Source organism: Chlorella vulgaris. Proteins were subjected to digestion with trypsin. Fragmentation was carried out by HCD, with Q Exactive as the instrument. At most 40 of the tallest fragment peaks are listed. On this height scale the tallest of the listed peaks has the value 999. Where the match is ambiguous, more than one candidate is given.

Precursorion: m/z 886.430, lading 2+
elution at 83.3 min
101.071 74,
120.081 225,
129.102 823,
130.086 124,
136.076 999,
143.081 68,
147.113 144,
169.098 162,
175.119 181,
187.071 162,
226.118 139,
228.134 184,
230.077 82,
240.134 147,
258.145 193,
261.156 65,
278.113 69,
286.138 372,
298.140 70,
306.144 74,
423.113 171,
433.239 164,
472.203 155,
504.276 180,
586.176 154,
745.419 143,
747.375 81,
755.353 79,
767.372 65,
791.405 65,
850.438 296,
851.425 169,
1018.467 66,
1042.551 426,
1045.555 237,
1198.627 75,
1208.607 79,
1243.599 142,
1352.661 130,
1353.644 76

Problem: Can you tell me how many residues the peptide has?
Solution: Residues: 17.

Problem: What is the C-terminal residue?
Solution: Lysine, K.

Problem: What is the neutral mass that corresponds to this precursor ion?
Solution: M = (m/z − 1.00728) × 2 = 1770.845 Da.

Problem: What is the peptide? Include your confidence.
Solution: {"AAYNGSYAEELVATANK": 0.99}

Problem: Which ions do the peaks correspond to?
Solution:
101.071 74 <unknown>,
120.081 225 <unknown>,
129.102 823 <y1-H2O>,
130.086 124 <y1-NH3>,
136.076 999 <Y immonium>,
143.081 68 <b2>,
147.113 144 <y1>,
169.098 162 <unknown>,
175.119 181 <unknown>,
187.071 162 <unknown>,
226.118 139 <unknown>,
228.134 184 <unknown>,
230.077 82 <unknown>,
240.134 147 <unknown>,
258.145 193 <unknown>,
261.156 65 <y2>,
278.113 69 <unknown>,
286.138 372 <unknown>,
298.140 70 <unknown>,
306.144 74 <b3>,
423.113 171 <unknown>,
433.239 164 <y4>,
472.203 155 <unknown>,
504.276 180 <y5>,
586.176 154 <unknown>,
745.419 143 <unknown>,
747.375 81 <unknown>,
755.353 79 <unknown>,
767.372 65 <unknown>,
791.405 65 <unknown>,
850.438 296 <unknown>,
851.425 169 <unknown>,
1018.467 66 <unknown>,
1042.551 426 <unknown>,
1045.555 237 <y10>,
1198.627 75 <unknown>,
1208.607 79 <y11>,
1243.599 142 <unknown>,
1352.661 130 <y13>,
1353.644 76 <unknown>